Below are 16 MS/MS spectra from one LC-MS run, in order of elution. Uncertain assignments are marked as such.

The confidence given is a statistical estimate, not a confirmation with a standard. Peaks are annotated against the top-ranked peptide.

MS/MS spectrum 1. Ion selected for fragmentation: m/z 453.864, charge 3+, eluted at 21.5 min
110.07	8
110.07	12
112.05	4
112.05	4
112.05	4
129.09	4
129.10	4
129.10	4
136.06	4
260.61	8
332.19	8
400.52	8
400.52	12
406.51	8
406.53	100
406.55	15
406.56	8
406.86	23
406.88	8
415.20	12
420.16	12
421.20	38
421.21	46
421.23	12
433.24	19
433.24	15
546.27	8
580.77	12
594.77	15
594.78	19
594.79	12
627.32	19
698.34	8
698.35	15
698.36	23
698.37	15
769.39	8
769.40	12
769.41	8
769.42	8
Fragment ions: {"332.19": "y3", "433.24": "y4", "627.32": "y6", "698.36": "y7", "769.39": "y8", "546.27": "y12^2", "580.77": "y13-98^2", "421.21": "prec-98^3", "110.07": "Imm-H"}
Proposed sequence: TS[+79.9663]GGAHAAGHTGQK (75%); alternatively T[+79.9663]SGGAHAAGHTGQK (20%)
The site of the modification is ambiguous.
Organism: Chlamydomonas reinhardtii

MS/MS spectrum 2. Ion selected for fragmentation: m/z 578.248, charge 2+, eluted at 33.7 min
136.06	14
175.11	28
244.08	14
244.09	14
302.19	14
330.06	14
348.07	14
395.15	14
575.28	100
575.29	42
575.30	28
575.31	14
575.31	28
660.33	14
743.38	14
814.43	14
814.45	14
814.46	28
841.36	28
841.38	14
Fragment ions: {"575.29": "y7", "841.36": "y9", "244.09": "b3", "743.38": "y9-98"}
Proposed sequence: DGAAS[+79.9663]VGGSAGAR (90%)
Mods: phosphorylation on S5; Chemical formula: C41H71N16O21P; Calculated mass: 1154.4717 Da; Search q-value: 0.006; Organism: Chlamydomonas reinhardtii; Stretches of unproven order: D1-A3, S5-V6, G7-R13

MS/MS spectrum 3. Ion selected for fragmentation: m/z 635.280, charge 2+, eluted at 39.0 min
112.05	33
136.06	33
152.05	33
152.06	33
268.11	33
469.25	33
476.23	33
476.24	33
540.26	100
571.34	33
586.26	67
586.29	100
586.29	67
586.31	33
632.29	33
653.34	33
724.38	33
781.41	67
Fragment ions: {"540.26": "y5", "653.34": "y6", "724.38": "y7", "781.41": "y8", "476.24": "y10-98^2", "632.29": "b7-98", "586.29": "prec-98^2"}
Proposed sequence: YGS[+79.9663]TGALGHNGR (55%); alternatively YGST[+79.9663]GALGHNGR (30%); alternatively Y[+79.9663]GSTGALGHNGR (5%)
The site of the modification is ambiguous.
Organism: Chlamydomonas reinhardtii

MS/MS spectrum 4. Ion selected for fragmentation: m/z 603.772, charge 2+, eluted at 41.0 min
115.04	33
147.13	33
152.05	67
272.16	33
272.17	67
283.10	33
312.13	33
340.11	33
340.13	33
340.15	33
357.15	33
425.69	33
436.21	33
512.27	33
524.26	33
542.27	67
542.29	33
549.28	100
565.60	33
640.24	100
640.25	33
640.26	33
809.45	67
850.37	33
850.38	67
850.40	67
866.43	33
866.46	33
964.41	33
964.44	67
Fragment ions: {"272.17": "y2", "640.24": "y6", "850.38": "y8", "425.69": "y8^2", "964.41": "y10", "357.15": "b5", "542.27": "y6-98", "866.43": "y10-98", "283.10": "b4-17", "340.13": "b5-17", "549.28": "b7-18"}
Proposed sequence: GGQGGPLGGSS[+79.9663]PR (85%); alternatively GGQGGPLGGS[+79.9663]SPR (5%)
The site of the modification is ambiguous.
Mods: phosphorylation on S11; Chemical formula: C45H76N17O20P; Calculated mass: 1205.5190 Da; Organism: Chlamydomonas reinhardtii; Stretches of unproven order: G1-Q3, P6-L7, G8-S11, P12-R13

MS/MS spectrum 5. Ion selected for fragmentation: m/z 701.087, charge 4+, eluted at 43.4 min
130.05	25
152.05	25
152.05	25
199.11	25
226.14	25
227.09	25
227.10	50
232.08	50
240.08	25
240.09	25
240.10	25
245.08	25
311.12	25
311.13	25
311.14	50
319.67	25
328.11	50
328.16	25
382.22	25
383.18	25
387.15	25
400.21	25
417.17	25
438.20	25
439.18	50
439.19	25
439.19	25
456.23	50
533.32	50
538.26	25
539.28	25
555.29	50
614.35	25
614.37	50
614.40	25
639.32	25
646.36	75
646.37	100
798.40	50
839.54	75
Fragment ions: {"614.37": "y5", "533.32": "y9^2", "646.36": "y11^2", "328.16": "b3", "456.23": "b4", "555.29": "b5", "798.40": "b8", "240.10": "b2-17", "311.13": "b3-17", "439.19": "b4-17", "538.26": "b5-17", "639.32": "b6-17"}
Proposed sequence: QQAQVTAAEDT[+79.9663]ASEPEPEPKPVDRK (45%); alternatively QQAQVTAAEDTAS[+79.9663]EPEPEPKPVDRK (35%); alternatively QQAQVT[+79.9663]AAEDTASEPEPEPKPVDRK (10%)
The site of the modification is ambiguous.
Organism: Chlamydomonas reinhardtii

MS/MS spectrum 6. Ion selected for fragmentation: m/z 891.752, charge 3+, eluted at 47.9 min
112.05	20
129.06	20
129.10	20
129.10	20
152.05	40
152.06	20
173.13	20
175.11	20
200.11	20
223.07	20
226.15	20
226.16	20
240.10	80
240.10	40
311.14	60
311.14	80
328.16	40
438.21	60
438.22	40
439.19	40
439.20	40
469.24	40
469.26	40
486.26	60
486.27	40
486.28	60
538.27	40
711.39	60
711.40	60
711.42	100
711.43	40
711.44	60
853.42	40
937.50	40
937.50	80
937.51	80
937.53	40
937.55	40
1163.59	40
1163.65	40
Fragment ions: {"486.27": "y4", "711.42": "y6", "937.51": "y8", "469.26": "y8^2", "328.16": "b3", "469.24": "y4-17", "240.10": "b2-17", "311.14": "b3-17", "438.21": "b4-18", "439.19": "b4-17", "538.27": "b5-17"}
Proposed sequence: QQAQVTAAEDTAS[+79.9663]EPEPEPKPVDR (40%); alternatively QQAQVT[+79.9663]AAEDTASEPEPEPKPVDR (10%); alternatively QQAQVTAAEDT[+79.9663]ASEPEPEPKPVDR (10%)
The site of the modification is ambiguous.

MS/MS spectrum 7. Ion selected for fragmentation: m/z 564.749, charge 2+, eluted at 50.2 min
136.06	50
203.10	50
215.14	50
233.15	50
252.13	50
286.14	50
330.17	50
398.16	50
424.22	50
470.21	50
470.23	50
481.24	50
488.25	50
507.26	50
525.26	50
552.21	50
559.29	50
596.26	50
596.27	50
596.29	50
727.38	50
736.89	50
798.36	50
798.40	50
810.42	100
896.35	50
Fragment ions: {"233.15": "y2", "203.10": "b2", "552.21": "b5", "896.35": "b9", "215.14": "y2-18", "330.17": "y3-18", "727.38": "y8-18", "286.14": "b3-98", "525.26": "b6-98", "798.36": "b9-98"}
Proposed sequence: TTT[+79.9663]PAASADTL (85%)
Mods: phosphorylation on T3; Chemical formula: C43H74N11O22P; Calculated mass: 1127.4748 Da; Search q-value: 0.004; Organism: Chlamydomonas reinhardtii; Stretches of unproven order: T3-A5, A6-D9, T10-L11

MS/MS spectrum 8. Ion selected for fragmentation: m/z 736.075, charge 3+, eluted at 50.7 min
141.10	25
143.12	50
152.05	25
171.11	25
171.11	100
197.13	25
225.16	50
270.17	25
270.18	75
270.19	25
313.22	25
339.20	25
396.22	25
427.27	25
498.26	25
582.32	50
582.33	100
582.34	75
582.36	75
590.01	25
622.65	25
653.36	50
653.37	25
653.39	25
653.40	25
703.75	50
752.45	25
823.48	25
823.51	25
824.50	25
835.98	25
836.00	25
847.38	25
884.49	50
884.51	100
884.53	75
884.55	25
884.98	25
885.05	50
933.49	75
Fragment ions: {"582.33": "y6", "653.37": "y7", "752.45": "y8", "823.48": "y9", "884.98": "y18^2", "933.49": "y19^2", "171.11": "b2", "270.18": "b3", "835.98": "y18-98^2", "884.51": "y19-98^2", "143.12": "a2", "339.20": "internal AVAP"}
Proposed sequence: VAVAPPSRPGS[+79.9663]GKVAVAPAAPAR (55%); alternatively VAVAPPS[+79.9663]RPGSGKVAVAPAAPAR (35%)
The site of the modification is ambiguous.
Organism: Chlamydomonas reinhardtii

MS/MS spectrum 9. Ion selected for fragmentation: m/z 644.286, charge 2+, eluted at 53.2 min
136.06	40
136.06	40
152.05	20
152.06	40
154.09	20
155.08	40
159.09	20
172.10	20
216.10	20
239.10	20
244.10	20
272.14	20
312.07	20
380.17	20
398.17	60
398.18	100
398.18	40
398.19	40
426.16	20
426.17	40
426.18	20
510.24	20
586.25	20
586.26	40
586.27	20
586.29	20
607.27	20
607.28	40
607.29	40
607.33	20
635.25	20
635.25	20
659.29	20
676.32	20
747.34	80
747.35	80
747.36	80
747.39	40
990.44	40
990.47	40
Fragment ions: no ion series assigned
Proposed sequence: none found

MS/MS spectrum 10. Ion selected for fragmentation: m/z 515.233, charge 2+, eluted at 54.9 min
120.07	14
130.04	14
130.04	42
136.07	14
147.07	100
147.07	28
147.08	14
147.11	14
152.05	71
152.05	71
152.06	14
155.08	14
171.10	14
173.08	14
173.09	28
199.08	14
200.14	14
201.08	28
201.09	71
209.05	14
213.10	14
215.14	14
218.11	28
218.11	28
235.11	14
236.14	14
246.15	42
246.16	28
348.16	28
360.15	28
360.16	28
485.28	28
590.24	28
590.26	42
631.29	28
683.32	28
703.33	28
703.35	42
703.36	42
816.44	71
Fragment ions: no ion series assigned
Proposed sequence: unidentified

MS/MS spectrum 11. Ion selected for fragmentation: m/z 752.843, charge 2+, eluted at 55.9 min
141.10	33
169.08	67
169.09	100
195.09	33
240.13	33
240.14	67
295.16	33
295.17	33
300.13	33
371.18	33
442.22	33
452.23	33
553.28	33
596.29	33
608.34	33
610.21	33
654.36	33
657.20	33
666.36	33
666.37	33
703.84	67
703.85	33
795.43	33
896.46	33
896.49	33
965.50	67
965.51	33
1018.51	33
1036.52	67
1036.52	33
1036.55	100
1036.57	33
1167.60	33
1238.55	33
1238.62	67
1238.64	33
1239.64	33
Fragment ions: {"452.23": "y3", "553.28": "y4", "666.36": "y5", "896.46": "y7", "240.14": "b3", "371.18": "b4", "442.22": "b5", "1036.52": "y9-98", "703.84": "prec-98^2"}
Proposed sequence: APAMAS[+79.9663]TELTYNR (85%)
Mods: phosphorylation on S6; Chemical formula: C60H98N17O24PS; Calculated mass: 1503.6429 Da; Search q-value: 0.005; Organism: Chlamydomonas reinhardtii; Stretches of unproven order: A1-A3, T7-E8, Y11-R13

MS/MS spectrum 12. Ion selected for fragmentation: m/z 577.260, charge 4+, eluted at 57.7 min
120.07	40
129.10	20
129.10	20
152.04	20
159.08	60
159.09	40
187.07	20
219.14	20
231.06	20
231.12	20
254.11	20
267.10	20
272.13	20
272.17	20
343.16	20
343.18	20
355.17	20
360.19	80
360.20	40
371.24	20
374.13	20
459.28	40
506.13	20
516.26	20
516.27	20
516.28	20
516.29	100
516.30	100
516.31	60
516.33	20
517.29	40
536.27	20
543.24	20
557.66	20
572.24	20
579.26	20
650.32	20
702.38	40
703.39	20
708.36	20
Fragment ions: {"360.20": "y3", "459.28": "y4", "516.29": "y5", "702.38": "y6", "272.13": "y2-17", "343.18": "y3-17", "579.26": "b11-98^2", "159.09": "Imm-W"}
Proposed sequence: LTGKHETS[+79.9663]SM[+15.9949]SDFSWGVANR (20%); alternatively LTGKHETSS[+79.9663]M[+15.9949]SDFSWGVANR (15%); alternatively LT[+79.9663]GKHETSSM[+15.9949]SDFSWGVANR (15%); alternatively LTGKHETSSM[+15.9949]S[+79.9663]DFSWGVANR (15%)
The site of the modification is ambiguous.

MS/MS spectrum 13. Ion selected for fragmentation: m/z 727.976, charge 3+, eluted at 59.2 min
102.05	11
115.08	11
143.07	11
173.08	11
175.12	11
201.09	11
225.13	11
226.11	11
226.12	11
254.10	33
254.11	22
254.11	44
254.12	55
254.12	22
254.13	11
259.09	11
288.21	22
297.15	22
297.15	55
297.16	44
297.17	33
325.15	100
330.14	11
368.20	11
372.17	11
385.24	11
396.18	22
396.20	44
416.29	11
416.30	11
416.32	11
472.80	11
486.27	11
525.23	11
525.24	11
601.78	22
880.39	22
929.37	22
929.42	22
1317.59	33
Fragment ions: {"175.12": "y1", "288.21": "y2", "416.30": "y3", "929.37": "y15^2", "254.11": "b3", "325.15": "b4", "396.18": "b5", "525.23": "b6", "880.39": "y15-98^2", "226.12": "a3"}
Proposed sequence: [-17.0265]-QAAAAEELDDS[+79.9663]DNEEDKLR (90%)
Mods: cyclisation to pyroglutamate on the N-terminus and phosphorylation on S11; Chemical formula: C84H133N24O42P; Calculated mass: 2180.8747 Da; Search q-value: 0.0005; Organism: Chlamydomonas reinhardtii; Stretches of unproven order: Q1-A3, E7-D16

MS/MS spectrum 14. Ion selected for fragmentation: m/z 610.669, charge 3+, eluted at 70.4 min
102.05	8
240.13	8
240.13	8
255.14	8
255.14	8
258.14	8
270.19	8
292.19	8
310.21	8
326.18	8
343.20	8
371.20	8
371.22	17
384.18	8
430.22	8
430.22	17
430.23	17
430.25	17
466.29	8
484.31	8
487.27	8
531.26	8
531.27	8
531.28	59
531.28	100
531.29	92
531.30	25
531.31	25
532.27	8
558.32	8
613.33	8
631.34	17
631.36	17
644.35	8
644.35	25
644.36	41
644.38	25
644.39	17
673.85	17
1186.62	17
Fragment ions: {"343.20": "y3", "430.25": "y4", "531.28": "y5", "644.38": "y6", "673.85": "y13^2", "258.14": "b3", "371.22": "b4", "484.31": "b5", "631.34": "b6", "1186.62": "b12", "255.14": "y2-17", "326.18": "y3-17", "240.13": "b3-18", "466.29": "b5-18", "613.33": "b6-18"}
Proposed sequence: GTVLLM[+15.9949]PNGSSIITSAPR (90%)
Mods: oxidation on M6; Chemical formula: C78H136N22O26S; Calculated mass: 1828.9717 Da; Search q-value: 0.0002; Organism: Chlamydomonas reinhardtii; Stretches of unproven order: G1-V3, P7-I12, A16-R18

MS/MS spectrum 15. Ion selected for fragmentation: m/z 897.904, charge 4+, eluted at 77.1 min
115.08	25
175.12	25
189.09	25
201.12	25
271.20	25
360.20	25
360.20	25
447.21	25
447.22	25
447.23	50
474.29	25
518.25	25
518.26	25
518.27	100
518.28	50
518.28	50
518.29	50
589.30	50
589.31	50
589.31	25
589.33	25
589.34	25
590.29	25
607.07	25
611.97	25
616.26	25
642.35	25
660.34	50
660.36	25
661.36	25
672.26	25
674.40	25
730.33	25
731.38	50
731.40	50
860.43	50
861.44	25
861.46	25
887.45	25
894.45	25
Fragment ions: {"175.12": "y1", "360.20": "y3", "447.23": "y4", "518.27": "y5", "589.30": "y6", "660.34": "y7", "731.38": "y8", "860.43": "y9"}
Proposed sequence: EAPPT[+79.9663]PERPLAALS[+79.9663]YASSDDEEELEAAAASGQR (25%); alternatively EAPPT[+79.9663]PERPLAALSYAS[+79.9663]SDDEEELEAAAASGQR (20%); alternatively EAPPT[+79.9663]PERPLAALSYASS[+79.9663]DDEEELEAAAASGQR (20%); alternatively EAPPT[+79.9663]PERPLAALSY[+79.9663]ASSDDEEELEAAAASGQR (15%)
The site of the modification is ambiguous.
Organism: Chlamydomonas reinhardtii

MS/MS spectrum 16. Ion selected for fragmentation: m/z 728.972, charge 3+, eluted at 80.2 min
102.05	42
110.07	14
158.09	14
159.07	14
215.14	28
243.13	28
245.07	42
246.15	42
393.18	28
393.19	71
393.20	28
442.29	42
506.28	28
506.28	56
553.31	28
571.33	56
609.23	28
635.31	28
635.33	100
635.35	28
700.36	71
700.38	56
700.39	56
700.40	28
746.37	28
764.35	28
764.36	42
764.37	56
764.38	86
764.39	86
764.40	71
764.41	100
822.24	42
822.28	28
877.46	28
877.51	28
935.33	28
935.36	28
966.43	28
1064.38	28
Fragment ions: {"246.15": "y2", "393.19": "y3", "506.28": "y4", "635.33": "y5", "764.36": "y6", "822.24": "b7", "935.33": "b8", "1064.38": "b9", "700.36": "y6-64", "609.23": "b6-98", "110.07": "Imm-H"}
Proposed sequence: DASHS[+79.9663]EDLEDELEELM[+15.9949]AR (50%); alternatively DAS[+79.9663]HSEDLEDELEELM[+15.9949]AR (45%)
The site of the modification is ambiguous.
Organism: Chlamydomonas reinhardtii

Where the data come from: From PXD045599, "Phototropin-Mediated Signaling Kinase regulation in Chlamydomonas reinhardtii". The sample under study is from Chlamydomonas reinhardtii. Phosphoproteomics of Chlamydomonas reinhardtii wild type and phototropin mutant cells to find kinases in the phototropin signaling pathway. Cells were dark acclimated and then exposed to blue light. The digesting enzyme was trypsin. Spectra were acquired on TripleTOF 5600.